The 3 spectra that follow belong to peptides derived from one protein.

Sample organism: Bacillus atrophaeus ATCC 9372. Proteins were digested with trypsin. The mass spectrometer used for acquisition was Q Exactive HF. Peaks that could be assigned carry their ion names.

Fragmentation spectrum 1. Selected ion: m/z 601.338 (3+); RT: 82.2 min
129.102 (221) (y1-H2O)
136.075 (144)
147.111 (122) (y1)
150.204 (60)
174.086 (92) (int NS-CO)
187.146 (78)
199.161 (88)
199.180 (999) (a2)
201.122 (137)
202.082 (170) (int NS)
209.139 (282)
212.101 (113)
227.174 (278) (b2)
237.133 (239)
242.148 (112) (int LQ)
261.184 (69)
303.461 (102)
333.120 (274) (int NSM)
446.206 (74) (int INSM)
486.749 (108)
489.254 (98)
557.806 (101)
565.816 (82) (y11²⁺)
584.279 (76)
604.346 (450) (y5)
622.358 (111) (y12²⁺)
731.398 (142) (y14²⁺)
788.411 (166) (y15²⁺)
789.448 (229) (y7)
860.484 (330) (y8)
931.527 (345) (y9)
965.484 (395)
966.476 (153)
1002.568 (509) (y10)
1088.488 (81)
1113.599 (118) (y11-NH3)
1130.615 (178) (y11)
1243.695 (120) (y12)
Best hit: IINSMLQAAAGKPVNFK (very strong, 99%)

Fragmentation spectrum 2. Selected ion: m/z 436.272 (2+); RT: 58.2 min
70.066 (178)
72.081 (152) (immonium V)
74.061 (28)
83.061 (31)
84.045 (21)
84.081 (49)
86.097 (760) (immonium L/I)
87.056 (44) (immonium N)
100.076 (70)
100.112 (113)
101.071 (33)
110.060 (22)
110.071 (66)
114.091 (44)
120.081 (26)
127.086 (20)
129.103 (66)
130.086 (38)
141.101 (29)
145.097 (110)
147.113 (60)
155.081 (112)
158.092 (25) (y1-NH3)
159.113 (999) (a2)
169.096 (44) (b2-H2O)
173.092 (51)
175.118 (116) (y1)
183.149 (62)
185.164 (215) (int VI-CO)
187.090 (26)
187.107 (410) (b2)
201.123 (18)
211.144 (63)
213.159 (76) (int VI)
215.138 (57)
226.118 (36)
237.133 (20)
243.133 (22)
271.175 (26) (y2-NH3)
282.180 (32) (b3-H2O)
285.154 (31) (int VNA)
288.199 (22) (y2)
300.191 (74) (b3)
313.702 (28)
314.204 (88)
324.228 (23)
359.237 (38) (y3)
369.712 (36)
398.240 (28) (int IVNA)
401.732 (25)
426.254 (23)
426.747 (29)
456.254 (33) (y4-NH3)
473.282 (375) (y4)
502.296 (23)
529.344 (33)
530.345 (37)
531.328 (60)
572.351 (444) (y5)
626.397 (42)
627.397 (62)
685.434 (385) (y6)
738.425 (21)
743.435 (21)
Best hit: SVIVNALR (very strong, 99%)

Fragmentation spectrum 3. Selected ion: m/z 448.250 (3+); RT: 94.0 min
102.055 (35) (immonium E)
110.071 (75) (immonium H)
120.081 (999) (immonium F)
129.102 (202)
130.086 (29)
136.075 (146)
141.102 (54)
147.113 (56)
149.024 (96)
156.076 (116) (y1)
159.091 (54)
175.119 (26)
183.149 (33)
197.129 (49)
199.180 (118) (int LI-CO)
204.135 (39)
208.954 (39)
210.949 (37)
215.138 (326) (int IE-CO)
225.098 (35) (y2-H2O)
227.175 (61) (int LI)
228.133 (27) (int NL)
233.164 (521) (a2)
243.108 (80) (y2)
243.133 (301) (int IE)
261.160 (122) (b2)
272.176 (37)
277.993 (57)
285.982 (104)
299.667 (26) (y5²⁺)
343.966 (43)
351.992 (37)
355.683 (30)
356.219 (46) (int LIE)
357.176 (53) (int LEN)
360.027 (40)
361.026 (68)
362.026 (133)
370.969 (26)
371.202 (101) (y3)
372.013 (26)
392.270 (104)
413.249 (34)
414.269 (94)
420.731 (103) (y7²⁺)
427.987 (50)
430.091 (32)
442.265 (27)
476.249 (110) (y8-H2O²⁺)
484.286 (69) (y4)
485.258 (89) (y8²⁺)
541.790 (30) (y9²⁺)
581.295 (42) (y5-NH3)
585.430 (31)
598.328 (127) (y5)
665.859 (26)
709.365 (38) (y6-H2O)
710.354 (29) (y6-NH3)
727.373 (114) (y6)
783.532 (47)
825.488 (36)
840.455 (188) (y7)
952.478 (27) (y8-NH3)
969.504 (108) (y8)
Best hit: FLIELENLKSH (very strong, 99%)

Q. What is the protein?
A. Global transcriptional regulator CodY (codY, A0ABM5LW92).

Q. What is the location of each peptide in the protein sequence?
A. IINSMLQAAAGKPVNFK (9-25), SVIVNALR (215-222), FLIELENLKSH (249-259).

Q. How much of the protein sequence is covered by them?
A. The protein has 259 residues and they cover 36 of them (14%).